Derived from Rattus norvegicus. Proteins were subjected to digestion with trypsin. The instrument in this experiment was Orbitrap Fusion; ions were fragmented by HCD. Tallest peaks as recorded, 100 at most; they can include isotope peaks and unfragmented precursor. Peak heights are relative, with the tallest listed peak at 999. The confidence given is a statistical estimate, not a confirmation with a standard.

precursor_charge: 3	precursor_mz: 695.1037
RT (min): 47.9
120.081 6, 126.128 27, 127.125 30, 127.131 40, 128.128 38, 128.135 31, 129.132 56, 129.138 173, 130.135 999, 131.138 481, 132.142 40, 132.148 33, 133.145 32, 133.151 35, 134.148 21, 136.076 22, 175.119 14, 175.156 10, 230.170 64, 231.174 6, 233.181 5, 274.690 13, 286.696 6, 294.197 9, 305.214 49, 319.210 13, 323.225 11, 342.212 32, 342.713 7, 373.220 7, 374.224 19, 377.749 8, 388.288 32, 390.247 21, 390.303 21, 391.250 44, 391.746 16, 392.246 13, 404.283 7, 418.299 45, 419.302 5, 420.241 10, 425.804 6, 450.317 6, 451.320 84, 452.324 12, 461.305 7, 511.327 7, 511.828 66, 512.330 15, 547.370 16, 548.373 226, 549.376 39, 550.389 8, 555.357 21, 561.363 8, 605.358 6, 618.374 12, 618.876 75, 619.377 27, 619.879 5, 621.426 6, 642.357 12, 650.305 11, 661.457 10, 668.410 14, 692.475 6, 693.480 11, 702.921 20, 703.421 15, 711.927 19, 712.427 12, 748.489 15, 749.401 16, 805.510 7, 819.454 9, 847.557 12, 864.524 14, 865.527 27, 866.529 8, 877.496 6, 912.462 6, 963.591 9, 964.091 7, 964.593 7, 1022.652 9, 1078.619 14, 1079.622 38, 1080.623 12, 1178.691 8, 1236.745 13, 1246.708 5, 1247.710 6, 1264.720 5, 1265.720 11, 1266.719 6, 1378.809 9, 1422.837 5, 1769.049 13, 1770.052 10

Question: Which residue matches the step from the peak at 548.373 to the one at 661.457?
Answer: Observed 113.084, residue mass 113.084, matched to leucine or isoleucine (L/I).

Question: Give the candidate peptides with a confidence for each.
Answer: [+304.2071]-IK[+304.2071]GDVDVSLPK[+304.2071]
Match probability: 0.99
Runners-up: n/a

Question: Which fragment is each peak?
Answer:
  130.135 reporter
  131.138 reporter
  548.373 y2
  129.138 reporter
  451.320 y1
  618.876 b6++
  511.828 b4++
  129.132 reporter
  305.214 whole tag
  418.299 b1
  127.131 reporter
  132.142 reporter
  549.376 y2 isotope
  128.128 reporter
  133.151 reporter
  132.148 reporter
  133.145 reporter
  128.135 reporter
  127.125 reporter
  619.377 b6++ isotope
  126.128 reporter
  390.303 a1
  134.148 reporter
  702.921 b8-H2O++
  711.927 b8++
  512.330 b4++ isotope
  748.489 y4
  703.421 b8-H2O++ isotope
  668.410 b7++
  1236.745 b6
  274.690 y2++
  847.557 y5
  712.427 b8++ isotope
  452.324 y1 isotope
  661.457 y3
  1022.652 b4
  561.363 b5++
  425.804 b2++
  605.358 internal K[+304.2071]GD
  1422.837 b8
  619.879 b6++ 2nd isotope
  419.302 b1 isotope

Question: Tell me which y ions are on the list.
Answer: y1, y2, y3, y4 and y5.